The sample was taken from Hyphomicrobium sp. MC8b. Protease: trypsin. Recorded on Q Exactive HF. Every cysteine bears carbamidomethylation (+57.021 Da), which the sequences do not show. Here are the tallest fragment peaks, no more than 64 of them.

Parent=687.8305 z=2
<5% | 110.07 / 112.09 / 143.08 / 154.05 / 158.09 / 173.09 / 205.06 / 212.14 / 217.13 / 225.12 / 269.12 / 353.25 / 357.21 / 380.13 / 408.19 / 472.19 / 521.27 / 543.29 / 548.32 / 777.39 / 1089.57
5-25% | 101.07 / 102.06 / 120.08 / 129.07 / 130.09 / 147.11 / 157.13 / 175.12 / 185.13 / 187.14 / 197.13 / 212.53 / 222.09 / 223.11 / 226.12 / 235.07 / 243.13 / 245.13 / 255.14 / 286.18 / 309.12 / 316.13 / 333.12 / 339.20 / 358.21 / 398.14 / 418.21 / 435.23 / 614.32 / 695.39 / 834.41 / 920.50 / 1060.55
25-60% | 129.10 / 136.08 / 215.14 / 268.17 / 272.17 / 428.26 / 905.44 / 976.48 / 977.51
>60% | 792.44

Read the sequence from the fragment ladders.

Charge 2+ and m/z 687.8305 put the neutral mass of the precursor at 1373.646 Da.

We read the y series from the C-terminus, starting from water plus a proton (19.018):
y1 175.12: +156.10 = R
y2 272.17: +97.05 = P
y3 435.23: +163.06 = Y
y4 548.32: +113.09 = L/I
y5 695.39: +147.07 = F
y6 792.44: +97.05 = P
y7 920.50: +128.06 = Q
y8 977.51: +57.01 = G
Intact peptide (MH+) less the final y ion: 397.14 = an unread stretch

Combined: {397.14}GQPFLYPR. These steps give only the mass of each gap. L stands for leucine or isoleucine, which have the same mass.

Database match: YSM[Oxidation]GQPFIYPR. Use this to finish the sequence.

YSM[Oxidation] accounts for the 397.14 gap (calc. 397.131).
Calculated mass 1373.644 Da; observed 1373.646 Da.

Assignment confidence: confident, 99%
Interpreted peaks:
immonium Q: 101.07
immonium R-NH3: 112.09
immonium F: 120.08
immonium Y: 136.08
y1-NH3: 158.09
y1: 175.12
a2: 223.11
y2-NH3: 255.14
y2: 272.17
int. M[Oxidation]GQ: 333.12
int. PFI: 358.21
b3-H2O: 380.13
b3: 398.14
y3-NH3: 418.21
y3: 435.23
int. PFIY: 521.27
y4: 548.32
y5: 695.39
y6: 792.44
y7: 920.50
y8: 977.51
y9-CH4SO: 1060.55
Likely interfering peptide: IATIAAGYADGVPR (2+), giving b2 185.13, b3 286.18, y4 428.26, y5 543.29, y6 614.32, y7 777.39, y8 834.41, y9 905.44, y10 976.48, y11 1089.57